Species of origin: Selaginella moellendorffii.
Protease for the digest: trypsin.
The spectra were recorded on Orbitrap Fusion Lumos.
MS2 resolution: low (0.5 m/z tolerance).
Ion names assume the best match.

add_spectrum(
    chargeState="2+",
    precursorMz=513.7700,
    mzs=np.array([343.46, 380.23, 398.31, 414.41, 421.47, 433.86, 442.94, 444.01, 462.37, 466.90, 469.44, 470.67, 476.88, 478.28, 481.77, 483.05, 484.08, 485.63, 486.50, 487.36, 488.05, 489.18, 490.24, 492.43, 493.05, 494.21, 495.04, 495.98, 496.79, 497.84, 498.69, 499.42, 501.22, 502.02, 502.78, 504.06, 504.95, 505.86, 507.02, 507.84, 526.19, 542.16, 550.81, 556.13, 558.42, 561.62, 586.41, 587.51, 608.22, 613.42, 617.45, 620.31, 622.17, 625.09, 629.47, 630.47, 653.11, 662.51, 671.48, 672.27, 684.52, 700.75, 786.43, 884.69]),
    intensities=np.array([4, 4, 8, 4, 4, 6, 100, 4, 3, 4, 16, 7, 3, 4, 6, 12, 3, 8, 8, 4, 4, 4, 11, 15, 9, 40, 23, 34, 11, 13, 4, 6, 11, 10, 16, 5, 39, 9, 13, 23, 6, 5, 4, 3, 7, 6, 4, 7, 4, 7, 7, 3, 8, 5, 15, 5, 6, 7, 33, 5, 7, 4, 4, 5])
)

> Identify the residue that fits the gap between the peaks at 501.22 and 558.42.
The residue matching the gap of 57.20 is glycine (G), residue mass 57.02.

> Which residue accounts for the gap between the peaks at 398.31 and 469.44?
That is a gap of 71.13, so it matches alanine (A) (residue mass 71.04).

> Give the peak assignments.
y4 = 414.41, y5 = 501.22, y6 = 558.42, y7 = 629.47, y10 = 884.69, y10++ = 442.94, b5 = 398.31, b6 = 469.44, b8 = 613.42, b9 = 684.52, b5-H2O = 380.23, parent-H2O++ = 504.95, y7 isotope = 630.47

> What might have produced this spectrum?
{"AAPSAAGSAPAR": "near certain, 99%"}

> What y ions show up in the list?
y4, y5, y6, y7 and y10.

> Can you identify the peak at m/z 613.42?
The identity of the m/z 613.42 peak is b8: the first 8 residues (AAPSAAGS), charge 1+.

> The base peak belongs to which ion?
mz=442.94; ion=y10++; description=the last 10 residues (PSAAGSAPAR), charge 2+

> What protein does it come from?
30S ribosomal protein S21, chloroplastic (SELMODRAFT_444102, D8S6G1), residues 27 to 38; it is shared, with other genes numbering 1.